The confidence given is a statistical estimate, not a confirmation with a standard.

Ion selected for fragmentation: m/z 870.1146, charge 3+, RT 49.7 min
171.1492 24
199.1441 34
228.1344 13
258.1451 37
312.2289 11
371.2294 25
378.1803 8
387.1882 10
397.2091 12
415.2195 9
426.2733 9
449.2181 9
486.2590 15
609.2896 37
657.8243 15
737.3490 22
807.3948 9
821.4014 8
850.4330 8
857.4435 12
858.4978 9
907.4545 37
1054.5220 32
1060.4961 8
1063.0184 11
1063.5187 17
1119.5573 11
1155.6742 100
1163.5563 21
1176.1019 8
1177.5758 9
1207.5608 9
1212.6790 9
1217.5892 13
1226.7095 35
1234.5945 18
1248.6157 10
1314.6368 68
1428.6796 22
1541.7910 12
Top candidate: SAVLISSKPGC[+71.0371]FIAGADINMLAAC[+57.0215]K [unlikely, 35%]
Observed mass: 2607.322 Da
Peaks accounted for: 378.1803 (y(3)), 449.2181 (y(4)), 1163.5563 (y(11)), 1234.5945 (y(12)), 1063.0184 (y(20)^2), 1119.5573 (y(21)^2), 1176.1019 (y(22)^2), 258.1451 (b(3)), 371.2294 (b(4)), 609.2896 (y(12)-NH3^2), 1063.5187 (y(20)^2 13C)

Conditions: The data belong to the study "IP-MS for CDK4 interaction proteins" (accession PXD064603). Derived from Homo sapiens. Conditions of this sample: strain: HEK-293T; material: cells; genotype: Flag empty vector; treatment: anti-Flag immunoprecipitation; time: 48 h after transfection; extract: Flag M2-agarose pull-down, SDS-PAGE. The protease here was trypsin. The fragmentation method was HCD, and the measurements were made on Orbitrap Fusion Lumos.